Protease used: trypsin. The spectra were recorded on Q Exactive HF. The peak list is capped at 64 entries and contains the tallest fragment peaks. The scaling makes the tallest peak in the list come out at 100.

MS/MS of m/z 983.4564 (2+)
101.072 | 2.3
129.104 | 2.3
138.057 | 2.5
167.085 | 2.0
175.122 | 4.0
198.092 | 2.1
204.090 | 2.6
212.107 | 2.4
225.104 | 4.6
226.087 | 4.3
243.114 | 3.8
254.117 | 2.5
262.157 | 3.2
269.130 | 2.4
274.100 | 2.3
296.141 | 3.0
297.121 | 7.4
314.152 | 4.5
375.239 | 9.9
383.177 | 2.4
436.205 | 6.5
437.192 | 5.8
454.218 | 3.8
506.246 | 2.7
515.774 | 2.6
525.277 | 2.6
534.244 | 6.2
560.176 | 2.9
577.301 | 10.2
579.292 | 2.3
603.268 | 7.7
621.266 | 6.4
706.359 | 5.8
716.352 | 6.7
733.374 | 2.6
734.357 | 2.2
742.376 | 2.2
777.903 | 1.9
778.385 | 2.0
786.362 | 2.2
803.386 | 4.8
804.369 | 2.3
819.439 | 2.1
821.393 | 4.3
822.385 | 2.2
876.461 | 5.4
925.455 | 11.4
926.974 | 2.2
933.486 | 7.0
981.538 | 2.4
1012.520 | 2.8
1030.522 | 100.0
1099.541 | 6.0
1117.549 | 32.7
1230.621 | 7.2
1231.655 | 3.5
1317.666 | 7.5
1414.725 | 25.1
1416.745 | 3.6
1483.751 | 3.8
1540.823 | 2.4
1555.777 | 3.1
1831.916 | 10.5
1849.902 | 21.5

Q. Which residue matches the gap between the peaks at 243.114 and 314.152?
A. It works out to 71.038, which fits alanine (A) (residue mass 71.037).

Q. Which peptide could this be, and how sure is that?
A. QNAAS[Phospho]PSLSPGGLESDLSR
Conf.: 99%

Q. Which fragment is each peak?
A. a1 = 101.07, y1 = 175.12, b2-18 = 225.10, b2-17 = 226.09, b2 = 243.11, y2 = 262.16, b3-18 = 296.14, b3-17 = 297.12, b3 = 314.15, y3 = 375.24, y10(2+) = 515.77, y5 = 577.30, y15-98(2+) = 742.38, y16-98(2+) = 777.90, y7 = 819.44, y8 = 876.46, y9 = 933.49, y10-18 = 1012.52, y10 = 1030.52, y11-18 = 1099.54, y11 = 1117.55, y12 = 1230.62, y13 = 1317.67, y14 = 1414.73, y15-98 = 1483.75

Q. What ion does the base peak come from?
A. m/z 1030.522 is due to y10, that is, the last 10 residues (PGGLESDLSR), charge 1+.

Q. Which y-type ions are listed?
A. y1, y2, y3, y5, y7, y8, y9, y10, y11, y12, y13 and y14.

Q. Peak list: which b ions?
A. b2 and b3.

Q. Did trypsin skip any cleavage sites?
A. No site was missed.